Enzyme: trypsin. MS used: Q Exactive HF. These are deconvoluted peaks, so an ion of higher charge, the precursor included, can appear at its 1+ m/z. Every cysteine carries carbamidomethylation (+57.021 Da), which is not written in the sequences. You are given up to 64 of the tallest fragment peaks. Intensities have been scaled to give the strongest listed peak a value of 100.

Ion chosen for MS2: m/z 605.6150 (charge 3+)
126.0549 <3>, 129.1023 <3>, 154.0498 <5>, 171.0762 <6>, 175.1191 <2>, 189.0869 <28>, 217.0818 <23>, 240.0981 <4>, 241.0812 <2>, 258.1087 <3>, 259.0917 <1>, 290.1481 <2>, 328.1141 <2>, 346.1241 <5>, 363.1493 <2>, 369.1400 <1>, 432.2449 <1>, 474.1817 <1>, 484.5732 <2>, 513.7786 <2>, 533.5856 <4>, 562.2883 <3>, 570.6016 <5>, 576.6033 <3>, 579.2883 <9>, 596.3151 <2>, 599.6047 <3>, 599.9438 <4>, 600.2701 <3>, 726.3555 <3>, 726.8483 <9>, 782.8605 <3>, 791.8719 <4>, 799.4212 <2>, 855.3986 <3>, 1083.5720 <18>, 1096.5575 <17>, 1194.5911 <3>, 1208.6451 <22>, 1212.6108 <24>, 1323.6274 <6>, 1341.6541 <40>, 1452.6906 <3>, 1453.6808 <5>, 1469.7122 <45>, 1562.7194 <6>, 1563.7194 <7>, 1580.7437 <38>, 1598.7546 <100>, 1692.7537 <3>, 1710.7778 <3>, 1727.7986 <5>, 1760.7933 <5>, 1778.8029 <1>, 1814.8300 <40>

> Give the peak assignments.
175.1191 is y1 +R, 579.2883 is y5, 290.1481 is y5^2+, 432.2449 is y7^2+ +RK, 513.7786 is y8^2+ +Y, 1083.5720 is y9 +G, 1212.6108 is y10 +E, 1341.6541 is y11 +E, 1469.7122 is y12 +Q, 1598.7546 is y13 +E, 1727.7986 is y14 +E, 576.6033 is y14^3+, 217.0818 is b2 +SE, 346.1241 is b3 +E, 474.1817 is b4 +Q, 1194.5911 is y10-18, 1452.6906 is y12-17, 726.3555 is y12-18^2+, 726.8483 is y12-17^2+, 1580.7437 is y13-18, 1710.7778 is y14-17, 855.3986 is y14-18^2+, 328.1141 is b3-18, 189.0869 is a2, 599.9438 is p-17^3+, 1814.8300 is p, 240.0981 is int. EQ-18, 241.0812 is int. EE-18, 258.1087 is int. EQ, 259.0917 is int. EE

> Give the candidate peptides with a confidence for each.
SEEQEEGYRKPSYGR [99%]